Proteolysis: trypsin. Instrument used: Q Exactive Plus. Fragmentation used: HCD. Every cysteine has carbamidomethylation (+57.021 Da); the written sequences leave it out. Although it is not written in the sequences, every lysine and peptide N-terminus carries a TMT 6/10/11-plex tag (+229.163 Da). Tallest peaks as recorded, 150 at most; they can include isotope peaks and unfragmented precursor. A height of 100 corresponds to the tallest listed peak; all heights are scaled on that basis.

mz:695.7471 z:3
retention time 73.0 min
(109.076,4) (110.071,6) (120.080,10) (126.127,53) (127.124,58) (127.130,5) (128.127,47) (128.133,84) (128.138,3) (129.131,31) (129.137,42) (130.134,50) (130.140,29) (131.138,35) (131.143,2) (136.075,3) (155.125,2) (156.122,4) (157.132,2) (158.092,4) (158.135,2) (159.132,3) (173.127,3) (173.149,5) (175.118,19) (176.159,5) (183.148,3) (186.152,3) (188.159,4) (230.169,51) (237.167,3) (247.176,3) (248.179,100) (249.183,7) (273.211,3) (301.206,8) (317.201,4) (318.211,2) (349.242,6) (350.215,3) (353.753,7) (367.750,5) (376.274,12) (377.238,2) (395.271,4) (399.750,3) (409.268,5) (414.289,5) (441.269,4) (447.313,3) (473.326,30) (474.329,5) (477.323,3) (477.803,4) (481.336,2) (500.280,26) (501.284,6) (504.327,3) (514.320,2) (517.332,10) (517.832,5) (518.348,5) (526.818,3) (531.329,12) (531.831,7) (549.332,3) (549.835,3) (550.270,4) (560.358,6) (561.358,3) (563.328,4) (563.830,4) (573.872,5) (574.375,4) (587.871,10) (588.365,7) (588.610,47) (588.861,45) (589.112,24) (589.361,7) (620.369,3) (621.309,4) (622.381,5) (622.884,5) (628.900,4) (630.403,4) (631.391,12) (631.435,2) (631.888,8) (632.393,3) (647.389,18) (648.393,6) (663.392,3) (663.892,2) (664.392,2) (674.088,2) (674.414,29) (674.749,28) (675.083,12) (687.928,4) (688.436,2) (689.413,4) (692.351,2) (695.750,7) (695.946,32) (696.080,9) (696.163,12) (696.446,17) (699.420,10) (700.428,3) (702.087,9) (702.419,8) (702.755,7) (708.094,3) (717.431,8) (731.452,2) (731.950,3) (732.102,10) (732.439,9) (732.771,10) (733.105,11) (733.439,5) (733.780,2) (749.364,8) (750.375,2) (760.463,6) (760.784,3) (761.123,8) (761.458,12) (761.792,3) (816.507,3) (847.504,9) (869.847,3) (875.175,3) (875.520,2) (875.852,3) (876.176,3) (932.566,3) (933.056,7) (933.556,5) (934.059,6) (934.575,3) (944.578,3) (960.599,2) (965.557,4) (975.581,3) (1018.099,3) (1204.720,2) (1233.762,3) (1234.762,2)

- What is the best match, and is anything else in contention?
  FKM[Oxidation]PFLSISSPK, secure

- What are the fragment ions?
  imm F: 120.080
reporter: 126.127
reporter: 127.124
reporter: 127.130
reporter: 128.127
reporter: 128.133
reporter: 128.138
reporter: 129.131
reporter: 129.137
reporter: 130.134
reporter: 130.140
reporter: 131.138
reporter: 131.143
intact tag: 230.169
y2^2: 237.167
a1: 349.242
b2^2: 367.750
y1: 376.274
b1: 377.238
b3^2: 441.269
y2: 473.326
y2 iso1: 474.329
y3: 560.358
y3 iso1: 561.358
b5^2: 563.328
b5^2 iso1: 563.830
y4: 647.389
y4 iso1: 648.393
b7^2: 663.392
b7^2 iso1: 663.892
b7^2 iso2: 664.392
parent-CH4SO^3: 674.414
parent-CH4SO^3 iso1: 674.749
parent-CH4SO^3 iso2: 675.083
parent^3: 695.750
parent^3 iso1: 696.080
y6: 847.504

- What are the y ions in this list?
  y1, y2, y3, y4 and y6.

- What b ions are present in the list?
  b1, b2, b3, b5 and b7.

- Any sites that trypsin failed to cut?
  Yes, 1: after K2.

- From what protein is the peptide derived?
  AHNAK nucleoprotein (Ahnak, E9Q616), residues 3131 to 3142.